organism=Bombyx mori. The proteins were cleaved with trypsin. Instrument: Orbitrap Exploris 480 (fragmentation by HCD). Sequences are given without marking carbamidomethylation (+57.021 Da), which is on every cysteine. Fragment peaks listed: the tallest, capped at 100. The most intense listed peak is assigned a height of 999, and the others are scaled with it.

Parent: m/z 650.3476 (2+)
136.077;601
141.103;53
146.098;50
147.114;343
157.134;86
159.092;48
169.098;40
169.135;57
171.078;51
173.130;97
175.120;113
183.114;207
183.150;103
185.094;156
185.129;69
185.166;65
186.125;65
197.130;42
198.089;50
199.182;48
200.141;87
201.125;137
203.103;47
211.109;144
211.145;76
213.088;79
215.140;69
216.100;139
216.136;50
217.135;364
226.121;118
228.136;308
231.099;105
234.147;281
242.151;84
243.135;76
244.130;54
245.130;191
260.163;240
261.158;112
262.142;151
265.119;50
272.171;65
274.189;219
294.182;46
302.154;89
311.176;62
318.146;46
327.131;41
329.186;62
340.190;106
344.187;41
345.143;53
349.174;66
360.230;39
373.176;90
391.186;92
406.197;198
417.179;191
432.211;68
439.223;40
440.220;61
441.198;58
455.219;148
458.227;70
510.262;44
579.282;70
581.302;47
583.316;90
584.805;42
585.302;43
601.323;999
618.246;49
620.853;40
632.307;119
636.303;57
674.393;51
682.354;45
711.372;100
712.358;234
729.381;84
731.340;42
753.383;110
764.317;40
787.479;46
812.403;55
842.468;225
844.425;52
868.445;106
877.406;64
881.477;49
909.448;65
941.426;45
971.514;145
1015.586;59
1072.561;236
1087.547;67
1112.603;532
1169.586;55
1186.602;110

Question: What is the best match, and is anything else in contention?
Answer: INTELQPLEDK - very strong

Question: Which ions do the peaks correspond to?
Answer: {"y1": 147.114, "a2": 200.141, "b2-NH3": 211.109, "b2": 228.136, "y2-H2O": 244.130, "y2": 262.142, "b3-H2O": 311.176, "internal NTE-H2O": 327.131, "b3": 329.186, "internal PLE": 340.190, "internal TEL": 344.187, "internal NTE": 345.143, "y3-H2O": 373.176, "y3": 391.186, "b4-H2O": 440.220, "b4-NH3": 441.198, "internal PLED": 455.219, "b4": 458.227, "y5-H2O": 583.316, "y10-H2O++": 584.805, "y10-H2O++ isotope": 585.302, "y5": 601.323, "y6-H2O": 711.372, "y6-NH3": 712.358, "y6": 729.381, "y7": 842.468, "y8": 971.514, "y9": 1072.561, "y10-NH3": 1169.586, "y10": 1186.602}
Looks chimeric with: GSSDDRIIYGDSTADTFK [z=3] - y2 294.182, y4 510.262, b7 731.340, b8 844.425, y9 941.426